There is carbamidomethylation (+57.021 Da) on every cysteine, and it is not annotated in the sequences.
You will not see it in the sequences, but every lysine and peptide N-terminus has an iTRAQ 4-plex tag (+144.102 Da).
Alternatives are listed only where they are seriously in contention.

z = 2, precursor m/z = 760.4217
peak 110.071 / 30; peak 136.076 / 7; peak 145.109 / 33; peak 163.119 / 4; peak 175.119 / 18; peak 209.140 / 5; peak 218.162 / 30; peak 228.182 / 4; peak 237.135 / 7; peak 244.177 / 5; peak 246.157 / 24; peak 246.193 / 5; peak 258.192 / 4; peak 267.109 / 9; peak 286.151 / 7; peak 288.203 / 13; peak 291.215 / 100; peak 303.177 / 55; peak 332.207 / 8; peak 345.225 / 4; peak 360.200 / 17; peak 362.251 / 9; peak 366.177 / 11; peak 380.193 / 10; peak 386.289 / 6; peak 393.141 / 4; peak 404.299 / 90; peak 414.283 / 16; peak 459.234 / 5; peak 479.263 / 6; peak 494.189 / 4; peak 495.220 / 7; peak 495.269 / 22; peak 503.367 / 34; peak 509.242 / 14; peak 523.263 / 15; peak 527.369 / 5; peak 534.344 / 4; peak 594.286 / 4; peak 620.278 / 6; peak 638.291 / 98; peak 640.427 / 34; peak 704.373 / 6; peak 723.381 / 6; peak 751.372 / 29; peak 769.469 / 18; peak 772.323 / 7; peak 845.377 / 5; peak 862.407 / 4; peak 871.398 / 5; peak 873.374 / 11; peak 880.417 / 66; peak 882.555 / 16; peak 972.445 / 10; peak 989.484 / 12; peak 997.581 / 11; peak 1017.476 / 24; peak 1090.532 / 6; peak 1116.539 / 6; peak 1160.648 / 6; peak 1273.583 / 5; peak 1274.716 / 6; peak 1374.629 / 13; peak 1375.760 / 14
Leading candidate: TNYDIEHVIK
Estimated confidence: near certain
Modified residues: only the fixed ones
Formula: C63[13C]6H110N16[15N]2O20
Calculated monoisotopic mass: 1518.8286 Da
Intensity explained: 76%
Protein match: Annexin A6 (Anxa6, P14824)
Location: 570-579
Protein's organism: Mus musculus
Residues whose order the peaks leave open: none
Marked peaks: 110.071 = imm. H, 136.076 = imm. Y, 145.109 = whole tag, 209.140 = int HV-CO, 218.162 = a1, 237.135 = int HV, 246.157 = b1, 267.109 = int EH, 291.215 = y1, 332.207 = a2, 360.200 = b2, 366.177 = int EHV, 380.193 = int IEH, 386.289 = y2-H2O, 393.141 = int NYD, 404.299 = y2, 479.263 = int IEHV, 495.220 = int DIEH, 495.269 = a3, 503.367 = y3, 509.242 = b7²⁺, 523.263 = b3, 620.278 = b4-H2O, 638.291 = b4, 640.427 = y4, 723.381 = a5, 751.372 = b5, 769.469 = y5, 862.407 = b6-H2O, 880.417 = b6, 882.555 = y6, 989.484 = a7, 997.581 = y7, 1017.476 = b7, 1116.539 = b8, 1160.648 = y8

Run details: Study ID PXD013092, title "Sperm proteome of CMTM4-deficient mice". The sample is from Mus musculus. Cmtm4 knockout mice made by CRISPR-Cas9 show male infertility. Sperm proteins from pooled knockout and wild-type mice were compared by iTRAQ-labelled quantitative proteomics. Recorded for this sample: material: sperm; itraq mix: Cmtm4 knockout and wild type. The digesting enzyme was trypsin. Instrument of acquisition: Q Exactive.